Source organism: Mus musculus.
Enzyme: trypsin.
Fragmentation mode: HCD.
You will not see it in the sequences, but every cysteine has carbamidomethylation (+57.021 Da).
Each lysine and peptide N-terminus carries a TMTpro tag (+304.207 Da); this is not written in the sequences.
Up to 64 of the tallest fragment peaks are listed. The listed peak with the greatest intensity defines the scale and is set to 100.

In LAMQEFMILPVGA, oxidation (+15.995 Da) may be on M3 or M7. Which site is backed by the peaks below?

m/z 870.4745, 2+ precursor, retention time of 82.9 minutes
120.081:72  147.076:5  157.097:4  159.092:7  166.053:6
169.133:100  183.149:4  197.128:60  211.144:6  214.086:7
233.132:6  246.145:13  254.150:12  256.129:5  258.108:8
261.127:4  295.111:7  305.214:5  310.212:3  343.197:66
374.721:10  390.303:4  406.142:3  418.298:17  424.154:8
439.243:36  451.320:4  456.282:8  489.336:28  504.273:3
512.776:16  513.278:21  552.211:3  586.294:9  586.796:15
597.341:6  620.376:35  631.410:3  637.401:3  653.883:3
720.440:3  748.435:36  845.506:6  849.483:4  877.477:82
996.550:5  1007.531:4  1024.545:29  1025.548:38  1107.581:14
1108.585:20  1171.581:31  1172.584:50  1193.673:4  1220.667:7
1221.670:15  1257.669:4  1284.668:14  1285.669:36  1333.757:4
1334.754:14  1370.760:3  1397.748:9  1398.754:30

Localization to M7 is in line with b3 at 620.376, b4 at 748.435 and b5 at 877.477; localization to M3 is not. The location is M7: LAMQEFM(ox)ILPVGA.

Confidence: 99%
Ions assigned: 169.133 (PV-CO internal), 877.477 (b5), 120.081 (imm. F), 343.197 (y4), 197.128 (PV internal), 748.435 (b4), 620.376 (b3), 1171.581 (b7), 1024.545 (b6), 489.336 (b2), 418.298 (b1), 1284.668 (b8), 1107.581 (b7-CH4SO), 246.145 (y3), 254.150 (PVG internal), 1397.748 (b9), 456.282 (y5), 424.154 (EFM(ox) internal), 258.108 (QE internal), 1220.667 (b8-CH4SO), 295.111 (FM(ox) internal), 211.144 (LP internal), 233.132 (M(ox)I-CO internal), 996.550 (a6), 147.076 (y2), 305.214 (tag ion), 183.149 (LP-CO internal), 849.483 (a5), 390.303 (a1), 261.127 (M(ox)I internal), 1333.757 (b9-CH4SO), 157.097 (VG internal), 720.440 (a4), 552.211 (QEFM(ox) internal), 310.212 (LPV internal), 406.142 (EFM(ox)-H2O internal)